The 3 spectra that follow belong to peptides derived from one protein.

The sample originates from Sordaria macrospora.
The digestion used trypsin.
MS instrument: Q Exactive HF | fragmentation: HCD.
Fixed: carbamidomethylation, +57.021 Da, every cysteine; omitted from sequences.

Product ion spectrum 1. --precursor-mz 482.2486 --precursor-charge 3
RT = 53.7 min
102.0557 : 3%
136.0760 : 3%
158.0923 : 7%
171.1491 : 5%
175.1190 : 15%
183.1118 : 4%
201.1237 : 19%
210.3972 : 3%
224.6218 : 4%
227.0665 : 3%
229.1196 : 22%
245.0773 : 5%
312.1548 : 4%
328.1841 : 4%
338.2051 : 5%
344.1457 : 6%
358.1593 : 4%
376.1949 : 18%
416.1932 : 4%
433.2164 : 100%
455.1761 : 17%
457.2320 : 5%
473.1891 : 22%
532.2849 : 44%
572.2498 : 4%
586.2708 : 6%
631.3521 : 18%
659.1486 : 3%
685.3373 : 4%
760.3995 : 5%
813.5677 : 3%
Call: EDIDIVEVVGGGSR (0.99)
Assigned peaks:
102.0557 → a1
158.0923 → y1-NH3
175.1190 → y1
201.1237 → int(DI-CO)
227.0665 → b2-H2O
229.1196 → int(DI)
245.0773 → b2
344.1457 → int(DID)
358.1593 → b3
376.1949 → y4
416.1932 → y5-NH3
433.2164 → y5
455.1761 → b4-H2O
457.2320 → int(DIDI)
473.1891 → b4
532.2849 → y6
586.2708 → b5
631.3521 → y7
685.3373 → b6
760.3995 → y8

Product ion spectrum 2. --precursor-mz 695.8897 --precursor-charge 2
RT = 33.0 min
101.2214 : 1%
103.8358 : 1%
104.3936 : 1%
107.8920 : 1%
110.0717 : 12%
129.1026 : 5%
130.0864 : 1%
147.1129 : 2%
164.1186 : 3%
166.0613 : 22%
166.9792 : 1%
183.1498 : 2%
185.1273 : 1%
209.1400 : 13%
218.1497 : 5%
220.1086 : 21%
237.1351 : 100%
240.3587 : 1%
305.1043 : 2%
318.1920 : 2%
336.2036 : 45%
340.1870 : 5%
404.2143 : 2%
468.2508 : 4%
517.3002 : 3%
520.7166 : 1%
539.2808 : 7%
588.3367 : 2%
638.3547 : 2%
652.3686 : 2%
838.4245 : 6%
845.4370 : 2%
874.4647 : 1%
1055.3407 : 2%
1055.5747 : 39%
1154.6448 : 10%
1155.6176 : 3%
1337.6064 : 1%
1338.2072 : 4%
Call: VHVPLEQALADAK (0.99)
Assigned peaks:
110.0717 → imm. H
129.1026 → y1-H2O
130.0864 → y1-NH3
147.1129 → y1
185.1273 → int(AL)
209.1400 → a2
218.1497 → y2
237.1351 → b2
318.1920 → b3-H2O
336.2036 → b3
340.1870 → int(PLE)
404.2143 → y4
517.3002 → y5
539.2808 → int(PLEQA)
588.3367 → y6
652.3686 → int(PLEQAL)
845.4370 → y8
1055.5747 → y10
1154.6448 → y11
1155.6176 → b11-H2O

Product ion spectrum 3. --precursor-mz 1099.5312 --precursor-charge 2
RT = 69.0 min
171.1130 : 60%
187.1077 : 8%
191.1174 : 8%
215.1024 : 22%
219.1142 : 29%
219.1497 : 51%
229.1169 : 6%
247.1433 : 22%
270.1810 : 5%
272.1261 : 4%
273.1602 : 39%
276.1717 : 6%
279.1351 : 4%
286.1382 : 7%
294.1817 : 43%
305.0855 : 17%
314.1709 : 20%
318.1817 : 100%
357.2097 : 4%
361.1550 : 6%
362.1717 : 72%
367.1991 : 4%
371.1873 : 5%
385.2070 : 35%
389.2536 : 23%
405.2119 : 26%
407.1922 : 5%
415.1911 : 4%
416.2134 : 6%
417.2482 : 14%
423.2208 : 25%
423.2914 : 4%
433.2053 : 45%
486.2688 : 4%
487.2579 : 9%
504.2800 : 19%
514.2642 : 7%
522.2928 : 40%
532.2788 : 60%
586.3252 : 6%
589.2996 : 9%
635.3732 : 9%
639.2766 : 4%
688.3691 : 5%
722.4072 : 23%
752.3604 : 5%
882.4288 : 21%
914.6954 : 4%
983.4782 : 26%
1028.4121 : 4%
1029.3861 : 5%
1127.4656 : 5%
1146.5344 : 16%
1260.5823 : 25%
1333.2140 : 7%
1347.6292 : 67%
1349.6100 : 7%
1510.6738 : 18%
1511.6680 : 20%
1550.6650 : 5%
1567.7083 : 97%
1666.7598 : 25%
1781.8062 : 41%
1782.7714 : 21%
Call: VAFVDVGYSNYTCSIVEFK (0.99)
Assigned peaks:
171.1130 → b2
187.1077 → int(VD-CO)
191.1174 → int(AF-CO)
215.1024 → int(VD)
219.1142 → int(AF)
219.1497 → int(FV-CO)
229.1169 → int(VE)
247.1433 → int(FV)
272.1261 → int(DVG)
276.1717 → y2-H2O
294.1817 → y2
314.1709 → int(VDV)
318.1817 → b3
361.1550 → int(CSI)
362.1717 → int(FVD)
389.2536 → a4
405.2119 → y3-H2O
407.1922 → int(VGYS)
417.2482 → b4
423.2208 → y3
433.2053 → int(AFVD)
504.2800 → y4-H2O
514.2642 → b5-H2O
522.2928 → y4
532.2788 → b5
635.3732 → y5
688.3691 → b7
722.4072 → y6
882.4288 → y7
983.4782 → y8
1146.5344 → y9
1260.5823 → y10
1347.6292 → y11
1510.6738 → y12
1511.6680 → y12 iso1
1550.6650 → y13-NH3
1567.7083 → y13
1666.7598 → y14
1781.8062 → y15

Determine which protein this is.
Heat shock protein Hsp88 (SMACR_01721, A0A8S8ZYJ1).

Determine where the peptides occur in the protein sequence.
VAFVDVGYSNYTCSIVEFK (197-215), VHVPLEQALADAK (315-327), EDIDIVEVVGGGSR (331-344).

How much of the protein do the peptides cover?
46/707 residues (7%).